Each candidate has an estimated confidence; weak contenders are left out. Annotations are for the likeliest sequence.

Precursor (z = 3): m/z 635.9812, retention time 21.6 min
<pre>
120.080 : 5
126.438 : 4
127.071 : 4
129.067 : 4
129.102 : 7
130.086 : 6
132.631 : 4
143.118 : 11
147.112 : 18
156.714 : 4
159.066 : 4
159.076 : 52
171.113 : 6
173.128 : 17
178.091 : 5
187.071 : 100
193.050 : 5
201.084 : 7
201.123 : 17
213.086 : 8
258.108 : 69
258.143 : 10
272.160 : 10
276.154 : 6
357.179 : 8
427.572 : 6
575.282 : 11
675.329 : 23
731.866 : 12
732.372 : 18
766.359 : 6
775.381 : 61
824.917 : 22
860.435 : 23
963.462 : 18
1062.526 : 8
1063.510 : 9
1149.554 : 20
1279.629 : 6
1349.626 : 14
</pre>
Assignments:
147.112 → y1
276.154 → y2
963.462 → y8
1062.526 → y9
1149.554 → y10
575.282 → y10++
1349.626 → y12
675.329 → y12++
731.866 → y13++
775.381 → y14++
824.917 → y15++
860.435 → y16++
187.071 → b2
258.108 → b3
357.179 → b4
129.102 → y1-H2O
130.086 → y1-NH3
258.143 → y2-H2O
159.076 → a2
143.118 → AV-CO internal
171.113 → AV internal
173.128 → SL-CO internal
201.084 → AE internal
201.123 → SL internal
272.160 → SLA internal
732.372 → y13++ iso1
Possible identities:
1. DAAVSLAESVEDKSDLEK: 0.99
PTMs: none; Mass error: +0.2 ppm; Backbone bonds with an ion: 10 of 17; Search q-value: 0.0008

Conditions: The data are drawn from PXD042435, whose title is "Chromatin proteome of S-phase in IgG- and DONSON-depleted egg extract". The analysed material came from Xenopus laevis. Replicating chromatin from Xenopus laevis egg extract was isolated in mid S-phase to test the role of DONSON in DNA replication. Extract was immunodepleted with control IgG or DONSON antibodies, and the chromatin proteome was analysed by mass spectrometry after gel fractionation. The sample: material: egg extract replicating chromatin; fraction: band 07. Peptides were generated by digestion with trypsin. Spectra from Orbitrap Fusion Lumos.